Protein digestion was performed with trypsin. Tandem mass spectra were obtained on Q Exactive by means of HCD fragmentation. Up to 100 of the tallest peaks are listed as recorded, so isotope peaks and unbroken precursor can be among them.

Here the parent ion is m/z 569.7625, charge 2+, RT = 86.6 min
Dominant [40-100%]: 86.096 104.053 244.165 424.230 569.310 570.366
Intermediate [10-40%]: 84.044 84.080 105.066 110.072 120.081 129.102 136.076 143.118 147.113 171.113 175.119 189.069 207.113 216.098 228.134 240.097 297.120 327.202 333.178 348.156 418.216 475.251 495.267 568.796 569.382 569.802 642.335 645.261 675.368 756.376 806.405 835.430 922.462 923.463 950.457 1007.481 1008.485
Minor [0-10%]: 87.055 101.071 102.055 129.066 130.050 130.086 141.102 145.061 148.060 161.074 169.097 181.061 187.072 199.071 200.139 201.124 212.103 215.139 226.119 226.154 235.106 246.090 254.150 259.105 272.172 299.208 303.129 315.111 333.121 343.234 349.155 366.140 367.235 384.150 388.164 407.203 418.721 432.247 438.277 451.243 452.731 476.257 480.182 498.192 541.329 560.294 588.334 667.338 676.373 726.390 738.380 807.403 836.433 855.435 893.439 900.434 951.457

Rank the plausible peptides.
MGGSMGSVVGEK
Certainty: firm

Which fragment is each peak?
| m/z | ion |
|---|---|
| 147.113 | y(1) +K |
| 333.178 | y(3) +GE |
| 432.247 | y(4) +V |
| 675.368 | y(7) +GSV |
| 806.405 | y(8) +M |
| 893.439 | y(9) +S |
| 950.457 | y(10) +G |
| 1007.481 | y(11) +G |
| 189.069 | b(2) +MG |
| 246.090 | b(3) +G |
| 333.121 | b(4) +S |
| 129.102 | y(1)-H2O |
| 130.086 | y(1)-NH3 |
| 315.111 | b(4)-H2O |
| 161.074 | a(2) |
| 84.044 | E-H2O immonium |
| 84.080 | K-NH3 immonium |
| 102.055 | E immonium |
| 104.053 | M immonium |
| 676.373 | y(7)+i |
| 807.403 | y(8)+i |
| 951.457 | y(10)+i |
| 1008.485 | y(11)+i |

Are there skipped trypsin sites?
Missed sites: 0.

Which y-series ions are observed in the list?
y1, y3, y4, y7, y8, y9, y10 and y11.

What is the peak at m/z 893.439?
The peak at m/z 893.439 is the ion y(9), which here means the last 9 residues (SMGSVVGEK), charge 1+.

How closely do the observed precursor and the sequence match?
Taking 569.7652 as the calculated m/z, the error equals -4.7 ppm.